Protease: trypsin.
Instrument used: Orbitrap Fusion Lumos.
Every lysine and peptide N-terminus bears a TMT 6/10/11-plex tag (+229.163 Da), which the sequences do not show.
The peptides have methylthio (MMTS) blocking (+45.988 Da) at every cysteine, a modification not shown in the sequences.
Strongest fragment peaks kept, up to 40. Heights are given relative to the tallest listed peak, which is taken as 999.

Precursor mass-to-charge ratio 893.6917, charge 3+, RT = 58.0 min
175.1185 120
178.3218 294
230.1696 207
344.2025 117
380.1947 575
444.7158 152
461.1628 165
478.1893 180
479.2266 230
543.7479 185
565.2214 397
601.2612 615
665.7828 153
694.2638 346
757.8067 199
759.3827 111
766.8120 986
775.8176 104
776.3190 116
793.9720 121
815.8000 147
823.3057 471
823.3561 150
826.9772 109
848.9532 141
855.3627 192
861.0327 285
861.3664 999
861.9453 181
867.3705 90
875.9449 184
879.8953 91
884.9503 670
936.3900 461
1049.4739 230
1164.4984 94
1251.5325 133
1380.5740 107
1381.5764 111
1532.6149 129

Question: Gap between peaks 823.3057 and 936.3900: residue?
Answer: The match is leucine or isoleucine (L/I): gap 113.0843, residue mass 113.0841.

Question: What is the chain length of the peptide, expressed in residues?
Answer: A total of 20 residues.

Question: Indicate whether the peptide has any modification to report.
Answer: Yes; phosphorylation on S6.

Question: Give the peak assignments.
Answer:
175.1185,y1
478.1893,y4
565.2214,y5
694.2638,y6
823.3057,y7
936.3900,y8
1049.4739,y9
1164.4984,y10
1251.5325,y11
1380.5740,y12
759.3827,b4
380.1947,b4(2+)
444.7158,b5(2+)
815.8000,b11(2+)
461.1628,y4-NH3
479.2266,b6-H3PO4(2+)
543.7479,b7-H3PO4(2+)
601.2612,b8-H3PO4(2+)
665.7828,b9-H3PO4(2+)
1532.6149,b11-H3PO4
766.8120,b11-H3PO4(2+)
823.3561,b12-H3PO4(2+)
879.8953,b13-H3PO4(2+)
861.0327,prec-H3PO4(3+)
230.1696,intact tag
1381.5764,y12 iso1

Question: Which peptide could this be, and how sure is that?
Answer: {"EREDES(ph)EDESDILEESPCGR": "secure, 99%"}

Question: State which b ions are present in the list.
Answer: b4, b5 and b11.

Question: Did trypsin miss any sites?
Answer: 1; cleavage was missed after R2.

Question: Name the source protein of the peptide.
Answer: Nuclear receptor-binding protein 2 (Nrbp2, Q91V36), residues 15 to 34.